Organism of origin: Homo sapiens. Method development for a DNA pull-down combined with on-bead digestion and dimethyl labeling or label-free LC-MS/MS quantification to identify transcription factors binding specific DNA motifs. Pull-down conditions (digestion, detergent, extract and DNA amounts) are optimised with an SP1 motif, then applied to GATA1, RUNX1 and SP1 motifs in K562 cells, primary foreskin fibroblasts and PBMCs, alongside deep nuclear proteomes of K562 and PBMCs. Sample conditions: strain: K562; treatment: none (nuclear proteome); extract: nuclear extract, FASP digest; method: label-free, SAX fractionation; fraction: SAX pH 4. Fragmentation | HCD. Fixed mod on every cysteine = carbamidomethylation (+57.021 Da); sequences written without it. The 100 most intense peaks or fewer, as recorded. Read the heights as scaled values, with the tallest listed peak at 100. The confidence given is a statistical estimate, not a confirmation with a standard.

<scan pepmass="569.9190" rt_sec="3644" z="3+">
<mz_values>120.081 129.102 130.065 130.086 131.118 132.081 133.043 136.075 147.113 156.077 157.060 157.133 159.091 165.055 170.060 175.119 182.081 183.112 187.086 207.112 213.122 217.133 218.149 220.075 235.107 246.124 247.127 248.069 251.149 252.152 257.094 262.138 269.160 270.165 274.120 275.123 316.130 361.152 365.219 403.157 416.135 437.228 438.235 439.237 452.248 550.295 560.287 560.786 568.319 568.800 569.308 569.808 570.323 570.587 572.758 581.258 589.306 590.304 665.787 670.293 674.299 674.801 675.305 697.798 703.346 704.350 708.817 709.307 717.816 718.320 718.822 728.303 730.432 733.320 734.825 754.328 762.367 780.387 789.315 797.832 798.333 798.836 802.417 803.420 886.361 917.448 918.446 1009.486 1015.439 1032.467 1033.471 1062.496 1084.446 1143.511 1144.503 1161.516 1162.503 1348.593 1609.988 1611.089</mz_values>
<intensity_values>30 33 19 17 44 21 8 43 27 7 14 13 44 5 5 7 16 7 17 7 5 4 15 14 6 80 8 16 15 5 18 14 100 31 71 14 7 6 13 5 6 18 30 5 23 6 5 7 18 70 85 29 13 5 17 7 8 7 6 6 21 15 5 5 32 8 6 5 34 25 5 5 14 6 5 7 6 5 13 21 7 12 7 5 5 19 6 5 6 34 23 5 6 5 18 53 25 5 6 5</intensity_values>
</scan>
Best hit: ICSWEDDVNHSFAK
Chance of being right: 0.99
Mods: only the fixed ones
Formula: C74H106N20O25S
Monoisotopic mass: 1706.7359 Da
Precursor mass error: -0.4 ppm
Matched intensity: 50%
Source protein: Anillin (ANLN, Q9NQW6)
Position in protein: 209-222
Observed mass: 1706.735 Da
Order not shown by the fragments: none
Peak identities:
147.113: y1
218.149: y2
365.219: y3
183.112: y3++
452.248: y4
589.306: y5
703.346: y6
802.417: y7
917.448: y8
1032.467: y9
1161.516: y10
581.258: y10++
674.299: y11++
717.816: y12++
797.832: y13++
274.120: b2
361.152: b3
129.102: y1-H2O
130.086: y1-NH3
1015.439: y9-NH3
1143.511: y10-H2O
1144.503: y10-NH3
665.787: y11-NH3++
708.817: y12-H2O++
709.307: y12-NH3++
789.315: y13-NH3++
246.124: a2
207.112: internal SF-CO
220.075: internal CS-CO
235.107: internal SF
248.069: internal CS
316.130: internal WE
403.157: internal SWE
120.081: F immonium
133.043: C(cam) immonium
159.091: W immonium
247.127: a2 isotope
275.123: b2 isotope
674.801: y11++ isotope
675.305: y11++ 2nd isotope
704.350: y6 isotope
718.320: y12++ isotope
718.822: y12++ 2nd isotope
798.333: y13++ isotope
798.836: y13++ 2nd isotope
803.420: y7 isotope
918.446: y8 isotope
1033.471: y9 isotope